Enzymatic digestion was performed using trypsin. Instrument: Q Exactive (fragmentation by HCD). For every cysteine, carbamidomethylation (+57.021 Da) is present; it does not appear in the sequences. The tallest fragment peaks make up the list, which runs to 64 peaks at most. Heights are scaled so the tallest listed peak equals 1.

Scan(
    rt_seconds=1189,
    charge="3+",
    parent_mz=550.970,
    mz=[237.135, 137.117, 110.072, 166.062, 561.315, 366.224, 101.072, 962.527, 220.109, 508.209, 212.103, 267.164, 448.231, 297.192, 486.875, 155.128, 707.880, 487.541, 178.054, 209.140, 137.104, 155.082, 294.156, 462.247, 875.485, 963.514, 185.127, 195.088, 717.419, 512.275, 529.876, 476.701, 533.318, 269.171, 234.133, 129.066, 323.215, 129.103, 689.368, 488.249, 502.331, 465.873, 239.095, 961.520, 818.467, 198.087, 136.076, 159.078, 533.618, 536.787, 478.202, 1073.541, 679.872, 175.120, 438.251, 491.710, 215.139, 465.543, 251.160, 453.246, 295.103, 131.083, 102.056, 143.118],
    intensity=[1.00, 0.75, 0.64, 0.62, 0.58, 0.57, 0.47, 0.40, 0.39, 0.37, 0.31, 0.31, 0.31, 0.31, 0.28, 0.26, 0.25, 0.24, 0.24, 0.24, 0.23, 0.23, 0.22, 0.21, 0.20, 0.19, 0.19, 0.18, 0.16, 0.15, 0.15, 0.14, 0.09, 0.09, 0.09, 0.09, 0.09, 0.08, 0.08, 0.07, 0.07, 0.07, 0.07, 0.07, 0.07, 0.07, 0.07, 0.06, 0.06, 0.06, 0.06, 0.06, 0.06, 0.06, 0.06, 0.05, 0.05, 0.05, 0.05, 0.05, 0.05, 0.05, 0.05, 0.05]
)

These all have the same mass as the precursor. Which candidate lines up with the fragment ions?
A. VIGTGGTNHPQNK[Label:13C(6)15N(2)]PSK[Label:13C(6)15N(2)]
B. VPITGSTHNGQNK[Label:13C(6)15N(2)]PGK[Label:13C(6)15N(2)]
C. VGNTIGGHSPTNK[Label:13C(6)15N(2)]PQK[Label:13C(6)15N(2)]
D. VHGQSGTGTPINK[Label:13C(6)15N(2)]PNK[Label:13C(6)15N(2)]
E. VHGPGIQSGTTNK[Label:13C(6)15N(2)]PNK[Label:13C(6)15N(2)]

(E)

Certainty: 0.99
Assignments: 101.072 immonium Q | 110.072 immonium H | 131.083 internal-GT-CO | 137.117 y1-H2O | 155.082 internal-GP | 155.128 y1 | 159.078 internal-GT | 195.088 internal-HG | 209.140 a2 | 212.103 internal-PN | 237.135 b2 | 251.160 y2-H2O | 269.171 y2 | 294.156 b3 | 366.224 y3 | 438.251 y8^2+ | 448.231 b5 | 502.331 y4 | 533.318 a6 | 536.787 y10-H2O^2+ | 561.315 b6 | 689.368 b7 | 707.880 y14^2+ | 717.419 y6 | 818.467 y7 | 875.485 y8 | 962.527 y9 | 1073.541 y10-NH3